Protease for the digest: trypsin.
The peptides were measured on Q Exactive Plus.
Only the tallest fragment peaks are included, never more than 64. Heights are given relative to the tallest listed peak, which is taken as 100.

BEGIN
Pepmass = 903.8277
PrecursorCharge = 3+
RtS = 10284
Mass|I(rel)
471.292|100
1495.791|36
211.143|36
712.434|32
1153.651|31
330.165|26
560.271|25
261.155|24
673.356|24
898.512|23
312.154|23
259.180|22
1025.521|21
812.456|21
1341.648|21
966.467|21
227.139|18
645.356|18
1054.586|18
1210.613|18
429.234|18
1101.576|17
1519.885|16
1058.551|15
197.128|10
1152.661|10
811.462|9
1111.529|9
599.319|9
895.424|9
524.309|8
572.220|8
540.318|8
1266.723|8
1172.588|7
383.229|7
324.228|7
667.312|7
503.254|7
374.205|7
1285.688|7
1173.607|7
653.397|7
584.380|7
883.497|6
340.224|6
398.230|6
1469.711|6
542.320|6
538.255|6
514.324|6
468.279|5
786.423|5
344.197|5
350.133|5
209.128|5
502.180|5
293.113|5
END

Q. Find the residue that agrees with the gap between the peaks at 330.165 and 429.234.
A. With a residue mass of 99.068, valine (V) matches the gap of 99.069.

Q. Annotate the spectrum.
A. 261.155 [y3]; 471.292 [y5]; 584.380 [y6]; 712.434 [y8]; 898.512 [y9]; 1058.551 [y10]; 1172.588 [y11]; 1495.791 [y14]; 330.165 [b3]; 429.234 [b4]; 542.320 [b5]; 1101.576 [b10]; 312.154 [b3-H2O]; 524.309 [b5-H2O]; 1519.885 [b14-H2O]; 514.324 [a5]; 211.143 [internal-LP]; 293.113 [internal-YE]; 324.228 [internal-LPI]; 350.133 [internal-YEG]; 374.205 [internal-PIY]; 560.271 [internal-PIYEG]; 673.356 [internal-PIYEGI]

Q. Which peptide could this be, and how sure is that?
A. ESLVLPIYEGIPILNC[Carbamidomethyl]WGALPLGGK (99%)

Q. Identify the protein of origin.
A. Actin-related protein 10 (Actr10, Q9QZB7), residues 145 to 169.

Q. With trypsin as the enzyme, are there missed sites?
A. None present.